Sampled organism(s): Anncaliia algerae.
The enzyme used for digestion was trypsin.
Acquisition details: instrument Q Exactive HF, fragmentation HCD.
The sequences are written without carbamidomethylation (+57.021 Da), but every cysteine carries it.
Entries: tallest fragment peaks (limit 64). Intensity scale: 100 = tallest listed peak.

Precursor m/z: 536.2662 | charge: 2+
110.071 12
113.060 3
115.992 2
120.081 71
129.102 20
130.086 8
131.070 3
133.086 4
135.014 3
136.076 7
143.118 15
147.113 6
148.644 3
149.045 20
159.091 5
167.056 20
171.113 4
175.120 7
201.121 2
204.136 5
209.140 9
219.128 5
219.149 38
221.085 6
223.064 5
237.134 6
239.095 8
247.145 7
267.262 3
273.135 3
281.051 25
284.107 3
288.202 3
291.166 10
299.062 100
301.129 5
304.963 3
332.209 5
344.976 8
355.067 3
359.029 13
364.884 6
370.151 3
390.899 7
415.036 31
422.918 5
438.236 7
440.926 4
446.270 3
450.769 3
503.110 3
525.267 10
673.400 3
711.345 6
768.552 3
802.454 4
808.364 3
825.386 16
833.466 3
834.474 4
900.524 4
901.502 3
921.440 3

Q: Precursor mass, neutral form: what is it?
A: The value is 1070.518 Da, the product of (m/z − 1.00728) and 2.

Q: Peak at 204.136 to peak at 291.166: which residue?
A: Peak-to-peak difference 87.030; matches serine (S), residue mass 87.032.

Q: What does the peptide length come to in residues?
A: Its length is 9 residues.

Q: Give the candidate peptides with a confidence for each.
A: FVNWSFSGK
Probability correct: 99%
Close rivals: nothing close

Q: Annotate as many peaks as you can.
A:
120.08	Imm-F
129.10	y1-H2O
130.09	y1-NH3
147.11	y1
159.09	Imm-W
204.14	y2
219.15	a2
247.15	b2
291.17	y3
438.24	y4
525.27	y5
711.35	y6
808.36	y7-NH3
825.39	y7